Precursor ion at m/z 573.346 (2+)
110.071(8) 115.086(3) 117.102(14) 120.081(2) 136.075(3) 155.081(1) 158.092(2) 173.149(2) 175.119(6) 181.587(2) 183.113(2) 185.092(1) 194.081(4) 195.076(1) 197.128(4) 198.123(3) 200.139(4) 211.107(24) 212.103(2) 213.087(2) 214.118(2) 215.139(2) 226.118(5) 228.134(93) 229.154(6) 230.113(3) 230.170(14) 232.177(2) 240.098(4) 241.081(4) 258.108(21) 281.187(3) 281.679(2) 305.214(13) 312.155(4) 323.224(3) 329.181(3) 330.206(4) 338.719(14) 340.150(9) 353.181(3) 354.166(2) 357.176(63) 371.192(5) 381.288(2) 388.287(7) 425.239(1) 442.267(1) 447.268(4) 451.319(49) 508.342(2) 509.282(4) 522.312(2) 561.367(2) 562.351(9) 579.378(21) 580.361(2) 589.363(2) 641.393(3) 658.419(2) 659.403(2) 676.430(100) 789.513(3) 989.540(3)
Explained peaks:
| m/z | ion |
|---|---|
| 451.319 | y(1) +K(tmtpro) |
| 579.378 | y(2) +Q |
| 676.430 | y(3) +P |
| 789.513 | y(4) +I |
| 228.134 | b(2) +VQ |
| 357.176 | b(3) +E |
| 561.367 | y(2)-H2O |
| 562.351 | y(2)-NH3 |
| 658.419 | y(3)-H2O |
| 659.403 | y(3)-NH3 |
| 211.107 | b(2)-NH3 |
| 340.150 | b(3)-NH3 |
| 200.139 | a(2) |
| 329.181 | a(3) |
| 198.123 | internal PQ-CO |
| 226.118 | internal PQ |
| 230.113 | internal QE-CO |
| 240.098 | internal QE-H2O |
| 258.108 | internal QE |
| 353.181 | internal QEI-H2O |
| 371.192 | internal QEI |
| 305.214 | tag ion |
Possible identities:
1. VQEIPQK(tmtpro) (confidence 98%)
Theoretical neutral mass: 1144.6777 Da
Source protein: GDP-mannose 4,6 dehydratase (Gmds, Q8K0C9)
Precursor neutral mass: 1144.677 Da

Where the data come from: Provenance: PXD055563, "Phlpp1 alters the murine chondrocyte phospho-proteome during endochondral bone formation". The analysed material came from Mus musculus. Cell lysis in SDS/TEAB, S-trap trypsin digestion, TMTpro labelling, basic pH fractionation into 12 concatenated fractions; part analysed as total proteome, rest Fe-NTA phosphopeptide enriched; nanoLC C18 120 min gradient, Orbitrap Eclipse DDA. Sample details: material: chondrocytes; extract: total protein (unenriched); fraction: 04. For digestion, trypsin was used.